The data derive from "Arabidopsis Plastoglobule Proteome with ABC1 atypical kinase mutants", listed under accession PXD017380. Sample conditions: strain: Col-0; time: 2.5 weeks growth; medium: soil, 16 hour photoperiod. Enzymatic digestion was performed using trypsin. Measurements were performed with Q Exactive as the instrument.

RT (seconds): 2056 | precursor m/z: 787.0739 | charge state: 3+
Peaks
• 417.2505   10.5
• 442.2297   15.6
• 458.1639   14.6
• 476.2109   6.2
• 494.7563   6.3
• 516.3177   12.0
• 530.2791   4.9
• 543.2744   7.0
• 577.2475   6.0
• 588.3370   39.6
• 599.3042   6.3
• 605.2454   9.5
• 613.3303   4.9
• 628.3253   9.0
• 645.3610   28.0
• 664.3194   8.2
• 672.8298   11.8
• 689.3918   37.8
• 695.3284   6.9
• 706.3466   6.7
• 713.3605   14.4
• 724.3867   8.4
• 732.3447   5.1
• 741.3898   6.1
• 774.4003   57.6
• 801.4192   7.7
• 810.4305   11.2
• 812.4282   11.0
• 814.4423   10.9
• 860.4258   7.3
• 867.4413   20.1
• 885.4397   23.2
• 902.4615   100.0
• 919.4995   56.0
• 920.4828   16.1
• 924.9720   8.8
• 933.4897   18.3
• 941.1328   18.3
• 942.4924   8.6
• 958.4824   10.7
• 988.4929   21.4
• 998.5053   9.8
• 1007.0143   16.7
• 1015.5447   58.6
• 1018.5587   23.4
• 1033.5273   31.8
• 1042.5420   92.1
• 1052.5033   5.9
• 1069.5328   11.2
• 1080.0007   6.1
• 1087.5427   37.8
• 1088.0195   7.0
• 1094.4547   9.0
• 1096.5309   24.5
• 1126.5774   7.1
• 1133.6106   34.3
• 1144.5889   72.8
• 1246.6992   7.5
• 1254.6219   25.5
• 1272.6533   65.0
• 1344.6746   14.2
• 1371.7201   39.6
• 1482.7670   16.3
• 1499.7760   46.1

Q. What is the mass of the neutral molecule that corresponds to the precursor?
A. That works out to 2358.200 Da: (m/z − 1.00728) × 3.

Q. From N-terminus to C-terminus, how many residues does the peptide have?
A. 19 residues long.

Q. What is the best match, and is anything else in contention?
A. FQAEQQKQVQEIQEEVLER
Certainty: secure, 99%

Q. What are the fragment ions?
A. {"y3": 417.2505, "b4": 476.2109, "y4": 516.3177, "b10-H2O++": 599.3042, "y5-NH3": 628.3253, "y5": 645.3610, "b11-NH3++": 664.3194, "b11++": 672.8298, "b6": 732.3447, "y12-H2O++": 741.3898, "y6": 774.4003, "y13++": 814.4423, "b7": 860.4258, "y7-NH3": 885.4397, "y7": 902.4615, "y15-H2O++": 933.4897, "y15++": 942.4924, "b8": 988.4929, "y8-NH3": 998.5053, "y16++": 1007.0143, "y8": 1015.5447, "y17-H2O++": 1033.5273, "y17++": 1042.5420, "b9-H2O": 1069.5328, "b9": 1087.5427, "y9-H2O": 1126.5774, "y9": 1144.5889, "y10-H2O": 1254.6219, "y10": 1272.6533, "b11": 1344.6746, "y11": 1371.7201, "y12-NH3": 1482.7670, "y12": 1499.7760}

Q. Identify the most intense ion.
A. It is y7 at m/z 902.4615: the last 7 residues (QEEVLER), charge 1+.

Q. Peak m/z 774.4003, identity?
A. Assignment for m/z 774.4003: y6, i.e. the last 6 residues (EEVLER), charge 1+.

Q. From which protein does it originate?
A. Uncharacterized protein At4g13200, chloroplastic (At4g13200, Q8LDV3), residues 104 to 122 (other genes whose proteins hold it: 4).